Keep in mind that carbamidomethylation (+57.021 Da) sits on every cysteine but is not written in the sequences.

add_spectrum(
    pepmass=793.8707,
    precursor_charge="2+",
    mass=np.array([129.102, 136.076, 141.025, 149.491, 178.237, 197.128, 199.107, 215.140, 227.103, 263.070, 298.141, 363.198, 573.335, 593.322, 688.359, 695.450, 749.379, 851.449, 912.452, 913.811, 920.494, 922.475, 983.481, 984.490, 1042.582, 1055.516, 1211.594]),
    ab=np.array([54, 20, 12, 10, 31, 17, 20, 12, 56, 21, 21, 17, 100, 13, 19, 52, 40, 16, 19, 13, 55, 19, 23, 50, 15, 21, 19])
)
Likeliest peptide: DM(ox)LDLAYGLTDTSR, probability 90%
Mass error: -1.6 ppm
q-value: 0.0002
Measured neutral mass: 1585.727 Da
Order not shown by the fragments: D1-M2, D4-L5, G8-D11, T12-R14
Fragment annotation:
y(3)	363.20
y(7)	749.38
y(8)	912.45
y(9)	983.48
y(11)	1211.59
b(2)	263.07
imm Y	136.08

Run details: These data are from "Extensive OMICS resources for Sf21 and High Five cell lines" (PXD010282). Species listed for the study: Spodoptera frugiperda and Trichoplusia ni. Recorded for this sample: strain: High Five; material: cells; extract: tryptic peptides, high pH reversed-phase prefractionated; method: MaxQuant Andromeda peak list, HCD FTMS. Digestion: trypsin. Where isotope peaks gave a fragment's charge, it was converted to its singly charged m/z.